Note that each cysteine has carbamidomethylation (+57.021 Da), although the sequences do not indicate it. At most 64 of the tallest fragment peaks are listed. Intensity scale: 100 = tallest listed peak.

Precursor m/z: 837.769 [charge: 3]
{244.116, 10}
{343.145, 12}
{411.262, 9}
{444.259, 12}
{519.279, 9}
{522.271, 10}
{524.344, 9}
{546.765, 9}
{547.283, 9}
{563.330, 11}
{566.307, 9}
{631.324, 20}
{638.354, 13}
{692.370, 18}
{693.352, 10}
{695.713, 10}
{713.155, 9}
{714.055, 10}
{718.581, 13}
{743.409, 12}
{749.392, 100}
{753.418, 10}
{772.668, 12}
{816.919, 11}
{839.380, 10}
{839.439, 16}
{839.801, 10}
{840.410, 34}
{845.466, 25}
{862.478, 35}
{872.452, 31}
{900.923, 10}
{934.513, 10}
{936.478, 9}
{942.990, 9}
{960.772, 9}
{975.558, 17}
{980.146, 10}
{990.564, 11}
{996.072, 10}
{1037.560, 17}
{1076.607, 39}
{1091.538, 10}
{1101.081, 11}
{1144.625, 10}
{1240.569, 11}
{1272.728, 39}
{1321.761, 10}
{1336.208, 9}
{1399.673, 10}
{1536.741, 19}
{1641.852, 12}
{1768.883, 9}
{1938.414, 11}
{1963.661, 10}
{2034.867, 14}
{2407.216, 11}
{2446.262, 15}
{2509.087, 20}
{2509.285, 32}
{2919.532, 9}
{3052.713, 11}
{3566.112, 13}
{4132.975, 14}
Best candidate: WTAISALEYGM(+15.99)PVTLIGEAVFAR (high)
Monoisotopic mass: 2510.2879 Da
Intensity explained: 36%
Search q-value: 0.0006
Neutral mass: 2510.285 Da
Matched peaks:
mz,ion
563.330,y5
692.370,y6
749.392,y7
862.478,y8
975.558,y9
1076.607,y10
1272.728,y12
1768.883,y16
743.409,b7
872.452,b8
1536.741,b14
411.262,int. PVTL
524.344,int. PVTLI

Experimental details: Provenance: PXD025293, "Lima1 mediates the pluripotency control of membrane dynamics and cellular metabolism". The sample was taken from Mus musculus. Conditions of this sample: treatment: proximity-dependent biotinylation of Lima1 interactors; extract: anti-biotin antibody enrichment of biotinylated peptides. The protein sample was treated with trypsin for digestion. Which instrument? timsTOF Pro. Charge deconvolution was applied to those fragments whose charge was readable.